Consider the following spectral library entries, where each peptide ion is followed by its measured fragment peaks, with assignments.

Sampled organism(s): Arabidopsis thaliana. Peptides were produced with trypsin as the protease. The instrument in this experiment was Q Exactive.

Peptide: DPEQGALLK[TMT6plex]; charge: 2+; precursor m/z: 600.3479
125.071	5	?
167.082	7	?
169.133	5	?
171.076	3	?
185.092	52	a2
186.087	4	internal QG
188.160	3	?
195.077	10	b2-H2O
196.061	9	?
199.108	12	internal PE-CO
213.087	31	b2
227.103	12	internal PE
230.170	51	whole tag
240.098	9	internal EQ-H2O
242.150	3	internal GAL
243.167	3	?
244.129	4	?
257.124	5	internal QGA
258.109	3	internal EQ
282.109	6	?
286.702	5	?
297.120	9	?
301.244	6	?
306.110	6	?
307.093	9	?
314.134	4	a3
323.135	3	?
324.119	14	b3-H2O
329.239	8	?
331.254	3	?
335.228	5	?
342.130	17	b3
355.161	9	internal PEQ
359.156	7	?
375.274	4	?
376.276	100	y1
397.716	3	?
412.276	10	?
412.873	3	?
475.344	20	?
488.358	3	?
489.360	61	y2
513.324	6	?
527.209	3	b5
572.397	40	?
598.247	4	b6
602.444	29	y3
628.351	14	?
646.362	3	?
669.450	14	?
673.482	14	y4
711.387	3	?
726.326	6	?
729.400	4	?
729.502	3	?
730.502	38	y5
809.365	3	?
812.435	4	?
841.534	9	y6-NH3
858.561	8	y6
931.497	4	?
952.563	3	?
959.485	4	?
987.608	4	y7
Match confidence: 99%